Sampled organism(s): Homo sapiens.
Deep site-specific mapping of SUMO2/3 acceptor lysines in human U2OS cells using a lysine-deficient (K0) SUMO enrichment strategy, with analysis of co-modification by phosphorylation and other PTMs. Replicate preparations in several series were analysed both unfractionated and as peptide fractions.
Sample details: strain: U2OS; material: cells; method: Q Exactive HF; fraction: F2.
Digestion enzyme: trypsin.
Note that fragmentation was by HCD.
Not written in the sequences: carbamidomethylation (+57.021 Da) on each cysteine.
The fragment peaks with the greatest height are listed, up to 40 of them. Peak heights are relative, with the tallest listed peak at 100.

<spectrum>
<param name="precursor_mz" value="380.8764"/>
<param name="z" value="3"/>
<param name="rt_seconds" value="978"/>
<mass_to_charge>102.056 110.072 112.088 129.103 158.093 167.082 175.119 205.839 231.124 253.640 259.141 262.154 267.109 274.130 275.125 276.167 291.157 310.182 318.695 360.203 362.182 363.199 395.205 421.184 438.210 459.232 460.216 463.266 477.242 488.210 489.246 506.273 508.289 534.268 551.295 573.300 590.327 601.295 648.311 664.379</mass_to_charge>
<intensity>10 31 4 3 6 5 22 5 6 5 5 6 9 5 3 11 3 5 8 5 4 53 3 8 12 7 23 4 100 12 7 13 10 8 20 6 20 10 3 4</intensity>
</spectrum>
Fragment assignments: y1 at 175.119; y2 at 276.167; y3 at 363.199; y4 at 477.242; y5 at 590.327; b3 at 438.210; b4 at 551.295; b5 at 664.379; y1-NH3 at 158.093; y2-NH3 at 259.141; y4-H2O at 459.232; y4-NH3 at 460.216; y5-NH3 at 573.300; b2-H2O at 291.157; b3-NH3 at 421.184; b4-NH3 at 534.268; HE internal at 267.109; imm(E) at 102.056; imm(H) at 110.072; imm(R-NH3) at 112.088
Matches: {"(carb)-KHELLNSTR": "99%"}
PTMs: carbamylation on the N-terminus
Error: +2.3 ppm
Backbone bonds with an ion: 6 of 8
From protein: General transcription factor II-I (GTF2I, P78347)
Protein positions: 435-443
Measured neutral mass: 1139.607 Da